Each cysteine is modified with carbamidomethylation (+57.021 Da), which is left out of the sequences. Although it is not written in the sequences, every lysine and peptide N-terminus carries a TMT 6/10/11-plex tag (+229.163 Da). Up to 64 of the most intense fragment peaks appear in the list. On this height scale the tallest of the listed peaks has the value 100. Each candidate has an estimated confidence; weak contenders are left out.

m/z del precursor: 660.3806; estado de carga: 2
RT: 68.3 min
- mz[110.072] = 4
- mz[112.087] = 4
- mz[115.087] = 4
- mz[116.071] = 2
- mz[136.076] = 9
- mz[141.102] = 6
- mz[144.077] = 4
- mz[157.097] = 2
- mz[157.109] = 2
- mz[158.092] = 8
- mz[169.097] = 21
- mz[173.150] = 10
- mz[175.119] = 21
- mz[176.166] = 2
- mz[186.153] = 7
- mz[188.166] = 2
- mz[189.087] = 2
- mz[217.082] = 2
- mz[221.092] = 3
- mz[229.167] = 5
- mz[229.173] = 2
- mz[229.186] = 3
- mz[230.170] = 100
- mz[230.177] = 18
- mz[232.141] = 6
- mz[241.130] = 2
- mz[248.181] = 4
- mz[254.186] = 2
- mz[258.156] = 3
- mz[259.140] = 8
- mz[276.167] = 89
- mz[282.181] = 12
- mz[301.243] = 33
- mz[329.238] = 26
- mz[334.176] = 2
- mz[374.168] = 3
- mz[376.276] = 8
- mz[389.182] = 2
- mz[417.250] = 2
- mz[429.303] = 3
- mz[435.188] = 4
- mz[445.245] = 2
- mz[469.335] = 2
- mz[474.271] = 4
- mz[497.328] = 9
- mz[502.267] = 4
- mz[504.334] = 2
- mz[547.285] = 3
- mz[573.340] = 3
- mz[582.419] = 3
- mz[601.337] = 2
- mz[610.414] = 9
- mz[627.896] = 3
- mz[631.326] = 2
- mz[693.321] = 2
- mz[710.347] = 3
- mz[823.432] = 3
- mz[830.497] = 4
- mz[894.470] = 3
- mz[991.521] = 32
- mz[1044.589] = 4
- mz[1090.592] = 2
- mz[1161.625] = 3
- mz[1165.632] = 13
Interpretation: VPAIYGVDTR (0.99)
PTMs: only the fixed ones | Explained intensity: 78% | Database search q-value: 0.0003 | Organism: Homo sapiens | Measured neutral mass: 1318.747 Da | Order not shown by the fragments: V7-D8
Peak labels:
175.119,y1
276.167,y2
547.285,y5
710.347,y6
823.432,y7
894.470,y8
991.521,y9
329.238,b1
497.328,b3
610.414,b4
830.497,b6
1044.589,b8
157.109,y1-H2O
158.092,y1-NH3
258.156,y2-H2O
259.140,y2-NH3
374.168,y3-NH3
693.321,y6-NH3
301.243,a1
469.335,a3
582.419,a4
141.102,PA-CO internal
157.097,GV internal
169.097,PA internal
189.087,DT-CO internal
217.082,DT internal
221.092,YG internal
282.181,PAI internal
334.176,IYG internal
435.188,YGVD internal
445.245,PAIY internal
502.267,PAIYG internal
601.337,PAIYGV internal
112.087,R-NH3 immonium
136.076,Y immonium
230.170,tag ion

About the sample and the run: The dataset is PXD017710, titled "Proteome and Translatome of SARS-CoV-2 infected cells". Taxonomy: Homo sapiens. Conditions of this sample: run type: fraction series; material: cells; fraction: 5. The protein sample was treated with trypsin for digestion. Mass spectrometer: Q Exactive HF. Fragmentation method: HCD.